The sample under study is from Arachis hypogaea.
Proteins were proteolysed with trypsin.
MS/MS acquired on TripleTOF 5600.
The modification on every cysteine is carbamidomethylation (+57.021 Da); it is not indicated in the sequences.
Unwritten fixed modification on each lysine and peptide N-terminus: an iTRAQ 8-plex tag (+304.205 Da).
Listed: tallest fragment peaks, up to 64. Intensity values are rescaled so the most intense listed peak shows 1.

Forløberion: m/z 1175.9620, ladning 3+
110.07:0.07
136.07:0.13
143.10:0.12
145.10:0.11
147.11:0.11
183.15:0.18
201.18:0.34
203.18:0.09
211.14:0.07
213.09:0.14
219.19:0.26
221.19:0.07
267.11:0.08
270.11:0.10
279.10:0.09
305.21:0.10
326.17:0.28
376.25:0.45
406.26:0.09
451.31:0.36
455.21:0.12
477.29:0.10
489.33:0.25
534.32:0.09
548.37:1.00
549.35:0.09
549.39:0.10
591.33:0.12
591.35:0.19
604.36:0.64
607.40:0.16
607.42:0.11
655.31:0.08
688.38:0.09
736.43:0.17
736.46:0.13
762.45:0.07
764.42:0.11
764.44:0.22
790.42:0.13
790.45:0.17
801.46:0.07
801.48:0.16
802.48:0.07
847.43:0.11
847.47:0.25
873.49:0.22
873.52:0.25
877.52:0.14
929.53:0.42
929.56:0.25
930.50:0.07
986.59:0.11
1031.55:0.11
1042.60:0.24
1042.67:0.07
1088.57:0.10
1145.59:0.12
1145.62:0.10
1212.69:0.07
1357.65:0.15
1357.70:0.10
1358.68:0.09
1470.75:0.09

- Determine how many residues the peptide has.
  The peptide is 29 residues long.

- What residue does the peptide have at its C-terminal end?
  Lysine, i.e. K.

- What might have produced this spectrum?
    ALDWGPSGGPDLIVDDGGDATLLIHEGVK (confidence 0.99)

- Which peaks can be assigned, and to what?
  110.07 imm H; 270.11 int. GPD; 326.17 int. PDL; 376.25 b1; 451.31 y1; 489.33 b2; 604.36 b3; 607.40 y3; 736.46 y4; 762.45 a4; 790.45 b4; 847.47 b5; 873.52 y5; 986.59 y6; 1031.55 b7; 1088.57 b8; 1145.59 b9; 1357.65 b11; 1470.75 b12